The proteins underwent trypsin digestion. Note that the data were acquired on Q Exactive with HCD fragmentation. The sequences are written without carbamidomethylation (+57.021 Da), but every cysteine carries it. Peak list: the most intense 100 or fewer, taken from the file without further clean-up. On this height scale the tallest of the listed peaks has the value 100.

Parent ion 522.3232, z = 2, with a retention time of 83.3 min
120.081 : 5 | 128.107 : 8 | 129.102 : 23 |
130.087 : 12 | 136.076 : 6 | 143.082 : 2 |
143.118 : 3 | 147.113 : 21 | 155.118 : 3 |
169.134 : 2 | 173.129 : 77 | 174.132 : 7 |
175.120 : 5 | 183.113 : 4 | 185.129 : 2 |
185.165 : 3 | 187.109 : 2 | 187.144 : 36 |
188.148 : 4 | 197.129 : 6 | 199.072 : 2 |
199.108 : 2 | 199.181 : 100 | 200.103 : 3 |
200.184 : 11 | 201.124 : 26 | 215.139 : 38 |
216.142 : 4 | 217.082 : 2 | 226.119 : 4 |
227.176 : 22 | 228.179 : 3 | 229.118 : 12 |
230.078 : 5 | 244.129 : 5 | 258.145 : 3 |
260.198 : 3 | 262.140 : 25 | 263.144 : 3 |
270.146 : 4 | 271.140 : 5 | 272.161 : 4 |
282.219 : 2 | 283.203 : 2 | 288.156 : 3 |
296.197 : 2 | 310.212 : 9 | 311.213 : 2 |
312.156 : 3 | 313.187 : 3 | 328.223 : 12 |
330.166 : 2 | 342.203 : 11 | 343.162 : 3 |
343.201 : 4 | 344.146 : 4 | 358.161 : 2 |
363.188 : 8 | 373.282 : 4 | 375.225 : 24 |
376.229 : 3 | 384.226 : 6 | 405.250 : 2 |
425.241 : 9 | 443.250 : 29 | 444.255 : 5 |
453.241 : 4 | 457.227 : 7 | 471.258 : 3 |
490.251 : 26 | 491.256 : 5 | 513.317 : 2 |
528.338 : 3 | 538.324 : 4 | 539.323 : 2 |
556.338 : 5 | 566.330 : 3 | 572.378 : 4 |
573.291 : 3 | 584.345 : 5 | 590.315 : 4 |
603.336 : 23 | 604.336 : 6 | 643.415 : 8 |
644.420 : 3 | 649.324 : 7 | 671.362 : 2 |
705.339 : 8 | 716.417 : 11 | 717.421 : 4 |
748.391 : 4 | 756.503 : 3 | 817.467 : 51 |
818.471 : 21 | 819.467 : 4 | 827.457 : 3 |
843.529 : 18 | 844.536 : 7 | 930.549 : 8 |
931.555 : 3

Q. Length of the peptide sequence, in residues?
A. 9 residues in total.

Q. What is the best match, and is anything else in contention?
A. IITLIDIDK
Probability: 0.99
Runners-up: none

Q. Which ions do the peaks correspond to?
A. [(199.18, "a2"), (817.47, "y7"), (443.25, "int. TLID"), (490.25, "y4"), (262.14, "y2"), (375.23, "y3"), (129.10, "y1-18"), (603.34, "y5"), (227.18, "b2"), (147.11, "y1"), (818.47, "y7 M+1"), (130.09, "y1-17"), (328.22, "b3"), (716.42, "y6"), (200.18, "a2 M+1"), (342.20, "int. LID"), (310.21, "b3-18"), (930.55, "y8"), (457.23, "int. IDID"), (604.34, "y5 M+1"), (491.26, "y4 M+1"), (244.13, "y2-18"), (444.26, "int. TLID M+1"), (344.15, "int. DID"), (717.42, "y6 M+1"), (931.56, "y8 M+1"), (228.18, "b2 M+1"), (263.14, "y2 M+1"), (376.23, "y3 M+1"), (311.21, "b3-18 M+1"), (513.32, "parent-18(2+)")]

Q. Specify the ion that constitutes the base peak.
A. mz=199.181; ion=a2; description=the first 2 residues (II), charge 1+, minus CO

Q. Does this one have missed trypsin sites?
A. It has none.

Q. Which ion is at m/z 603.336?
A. Identity of m/z 603.336: y5 - the last 5 residues (IDIDK), charge 1+.